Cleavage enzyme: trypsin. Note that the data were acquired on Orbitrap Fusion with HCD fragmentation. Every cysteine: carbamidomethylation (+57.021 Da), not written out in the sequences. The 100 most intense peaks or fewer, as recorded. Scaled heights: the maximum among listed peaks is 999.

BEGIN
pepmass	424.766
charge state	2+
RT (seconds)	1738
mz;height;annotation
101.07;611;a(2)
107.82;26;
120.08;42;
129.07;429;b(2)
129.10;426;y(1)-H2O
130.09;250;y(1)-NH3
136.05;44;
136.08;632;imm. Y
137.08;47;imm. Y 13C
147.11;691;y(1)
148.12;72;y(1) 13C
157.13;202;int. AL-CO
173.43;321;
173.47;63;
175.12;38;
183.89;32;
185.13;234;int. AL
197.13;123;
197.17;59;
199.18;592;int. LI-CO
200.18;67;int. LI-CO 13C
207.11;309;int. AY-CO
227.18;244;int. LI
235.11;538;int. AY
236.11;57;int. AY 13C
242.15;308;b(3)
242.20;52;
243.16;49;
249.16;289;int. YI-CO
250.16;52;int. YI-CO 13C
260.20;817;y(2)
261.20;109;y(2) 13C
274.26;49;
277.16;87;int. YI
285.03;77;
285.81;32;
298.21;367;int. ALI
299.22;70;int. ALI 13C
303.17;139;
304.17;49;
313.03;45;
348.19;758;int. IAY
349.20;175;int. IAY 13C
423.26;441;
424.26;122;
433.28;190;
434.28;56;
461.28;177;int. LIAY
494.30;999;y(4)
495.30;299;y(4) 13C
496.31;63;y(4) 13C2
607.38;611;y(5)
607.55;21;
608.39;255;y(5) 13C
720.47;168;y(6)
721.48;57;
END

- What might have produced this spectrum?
  * GALIAYIK (confident)